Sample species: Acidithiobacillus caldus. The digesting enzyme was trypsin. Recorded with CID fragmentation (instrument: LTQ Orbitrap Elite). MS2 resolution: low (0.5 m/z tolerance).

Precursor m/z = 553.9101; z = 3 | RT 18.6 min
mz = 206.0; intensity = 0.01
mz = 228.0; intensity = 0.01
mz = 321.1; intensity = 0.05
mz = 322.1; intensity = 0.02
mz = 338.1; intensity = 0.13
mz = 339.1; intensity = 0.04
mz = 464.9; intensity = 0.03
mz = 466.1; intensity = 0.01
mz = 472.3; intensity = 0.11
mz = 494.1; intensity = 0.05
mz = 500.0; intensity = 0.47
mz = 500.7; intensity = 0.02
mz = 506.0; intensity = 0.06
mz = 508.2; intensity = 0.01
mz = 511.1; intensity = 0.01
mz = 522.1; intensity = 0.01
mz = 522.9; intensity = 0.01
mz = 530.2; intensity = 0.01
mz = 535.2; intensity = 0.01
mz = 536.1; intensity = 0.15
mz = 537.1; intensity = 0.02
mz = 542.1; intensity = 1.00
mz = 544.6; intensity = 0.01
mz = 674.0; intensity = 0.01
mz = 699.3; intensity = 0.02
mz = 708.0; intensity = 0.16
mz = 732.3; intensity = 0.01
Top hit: GSTPEGKAEADSDTASH - probable, 90%
Mods: none | Chemical formula: C65H102N20O31 | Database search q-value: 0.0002 | Protein match: Phage shock protein A (BAE27_15625, A0A1E7YIJ3) | Taxon: Acidithiobacillus caldus | Precursor neutral mass: 1658.708 Da | Stretches of unproven order: G1-S2, P4-A10, D11-H17
Matched peaks: 464.9: b10++ | 472.3: b5 or y14+++ | 500.0: y15-H2O+++ | 506.0: y15+++ | 708.0: y14++